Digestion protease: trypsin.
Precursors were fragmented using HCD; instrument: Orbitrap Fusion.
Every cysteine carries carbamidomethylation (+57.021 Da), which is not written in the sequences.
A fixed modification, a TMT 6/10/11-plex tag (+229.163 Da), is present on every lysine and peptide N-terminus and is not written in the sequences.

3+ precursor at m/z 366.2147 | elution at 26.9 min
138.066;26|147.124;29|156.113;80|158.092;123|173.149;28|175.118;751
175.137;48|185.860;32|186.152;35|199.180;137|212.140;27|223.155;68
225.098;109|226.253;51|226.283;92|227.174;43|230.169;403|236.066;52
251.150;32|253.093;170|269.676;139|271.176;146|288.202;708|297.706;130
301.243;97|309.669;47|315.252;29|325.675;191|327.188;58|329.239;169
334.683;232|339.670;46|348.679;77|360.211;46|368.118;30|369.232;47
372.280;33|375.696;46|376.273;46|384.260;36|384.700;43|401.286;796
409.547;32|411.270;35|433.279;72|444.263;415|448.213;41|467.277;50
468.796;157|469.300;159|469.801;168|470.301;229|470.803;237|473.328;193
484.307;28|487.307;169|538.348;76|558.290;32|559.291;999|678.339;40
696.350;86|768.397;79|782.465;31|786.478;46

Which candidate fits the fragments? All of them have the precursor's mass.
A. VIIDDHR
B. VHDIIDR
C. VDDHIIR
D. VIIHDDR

Answer: C
The number of matched b and y ions is 4 for A, 4 for B, 13 for C and 4 for D.

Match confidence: very likely
Could also be: VDDHLIR (long shot)
Assigned peaks (best match): y1-NH3 = 158.092, y1 = 175.118, int. II-CO = 199.180, int. HI-CO = 223.155, int. DH-CO = 225.098, int. II = 227.174, cleaved tag = 230.169, int. HI = 251.150, int. DH = 253.093, y4++ = 269.676, y2-NH3 = 271.176, y2 = 288.202, a1 = 301.243, y5++ = 327.188, b1 = 329.239, b4-H2O++ = 339.670, b4++ = 348.679, p-H2O+++ = 360.211, int. DDH = 368.118, y6-H2O++ = 375.696, y3-NH3 = 384.260, y6++ = 384.700, y3 = 401.286, b2 = 444.263, y4 = 538.348, b3 = 559.291, b4-H2O = 678.339, b4 = 696.350, y6 = 768.397